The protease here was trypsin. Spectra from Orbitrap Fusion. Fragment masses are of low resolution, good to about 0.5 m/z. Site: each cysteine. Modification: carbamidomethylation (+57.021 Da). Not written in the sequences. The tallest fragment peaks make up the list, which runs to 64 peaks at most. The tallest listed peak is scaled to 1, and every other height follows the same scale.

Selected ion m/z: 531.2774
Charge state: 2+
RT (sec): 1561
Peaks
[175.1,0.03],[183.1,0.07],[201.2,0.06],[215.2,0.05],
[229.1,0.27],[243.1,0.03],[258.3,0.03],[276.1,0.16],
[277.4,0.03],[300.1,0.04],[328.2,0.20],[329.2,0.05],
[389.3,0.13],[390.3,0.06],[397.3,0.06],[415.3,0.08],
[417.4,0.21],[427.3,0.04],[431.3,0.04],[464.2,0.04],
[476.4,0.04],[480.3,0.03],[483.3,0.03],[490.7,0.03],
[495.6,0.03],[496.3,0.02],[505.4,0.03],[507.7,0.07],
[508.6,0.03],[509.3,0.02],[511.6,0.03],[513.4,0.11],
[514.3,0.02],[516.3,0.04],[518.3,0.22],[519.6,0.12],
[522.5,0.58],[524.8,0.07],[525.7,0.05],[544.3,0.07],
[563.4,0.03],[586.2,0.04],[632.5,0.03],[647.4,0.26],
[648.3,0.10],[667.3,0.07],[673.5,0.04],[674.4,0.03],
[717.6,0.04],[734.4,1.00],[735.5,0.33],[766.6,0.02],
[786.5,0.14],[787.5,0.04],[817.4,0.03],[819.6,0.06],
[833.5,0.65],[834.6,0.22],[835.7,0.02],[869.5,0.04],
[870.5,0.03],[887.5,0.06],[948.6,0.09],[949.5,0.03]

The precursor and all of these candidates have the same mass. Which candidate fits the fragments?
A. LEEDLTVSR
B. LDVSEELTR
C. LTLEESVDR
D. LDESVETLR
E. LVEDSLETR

B

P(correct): 99%
Assignments:
ion	m/z
a2	201.2
b2	229.1
y2-H2O	258.3
y2	276.1
b3	328.2
y3	389.3
b4-H2O	397.3
b4	415.3
y7++	417.4
a5	516.3
y4	518.3
parent-H2O++	522.5
b5	544.3
y5	647.4
y5 isotope	648.3
b6	673.5
y6	734.4
y6 isotope	735.5
b7	786.5
b7 isotope	787.5
y7	833.5
y7 isotope	834.6
b8-H2O	869.5
b8	887.5
y8	948.6
y8 isotope	949.5